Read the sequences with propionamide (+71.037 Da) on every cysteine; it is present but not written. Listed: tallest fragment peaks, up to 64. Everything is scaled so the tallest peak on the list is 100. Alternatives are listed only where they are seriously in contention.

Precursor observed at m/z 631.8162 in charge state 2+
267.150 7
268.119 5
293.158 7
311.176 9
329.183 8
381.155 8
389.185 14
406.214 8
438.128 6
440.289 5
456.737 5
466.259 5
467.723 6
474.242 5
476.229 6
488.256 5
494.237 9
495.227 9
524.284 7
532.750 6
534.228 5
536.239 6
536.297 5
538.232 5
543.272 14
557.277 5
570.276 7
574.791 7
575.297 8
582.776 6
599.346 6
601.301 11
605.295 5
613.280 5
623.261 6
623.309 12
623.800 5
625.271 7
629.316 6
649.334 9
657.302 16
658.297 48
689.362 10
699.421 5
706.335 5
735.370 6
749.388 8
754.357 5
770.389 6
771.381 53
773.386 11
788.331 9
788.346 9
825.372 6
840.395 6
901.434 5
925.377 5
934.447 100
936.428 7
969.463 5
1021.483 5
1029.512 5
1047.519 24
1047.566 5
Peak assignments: 311.176 -> b3-H2O, 329.183 -> b3, 389.185 -> y3-NH3, 406.214 -> y3, 467.723 -> y7++, 474.242 -> b4-H2O, 494.237 -> LDHQ internal, 543.272 -> y4, 574.791 -> y9++, 575.297 -> y9++ iso1, 623.309 -> prec-NH3++, 658.297 -> y5, 754.357 -> y6-NH3, 771.381 -> y6, 840.395 -> b7-NH3, 934.447 -> y7, 1029.512 -> y8-H2O, 1047.519 -> y8
ID: NTIYLDHQMK, 0.99
Modifications: none; Calculated mass: 1261.6125 Da; Explained intensity: 53%; Protein match: Isoform 6 of Pleckstrin homology domain-containing family A member 5 (PLEKHA5, Q9HAU0-6); Position in protein: 672-681

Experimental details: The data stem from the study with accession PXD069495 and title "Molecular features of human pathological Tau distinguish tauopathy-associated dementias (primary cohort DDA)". organism=Homo sapiens. Experimental condition: material: cerebral cortex; clinical group: chronic traumatic encephalopathy; extract: sarkosyl-insoluble fraction. The digesting enzyme was trypsin. For these measurements the instrument was timsTOF Pro.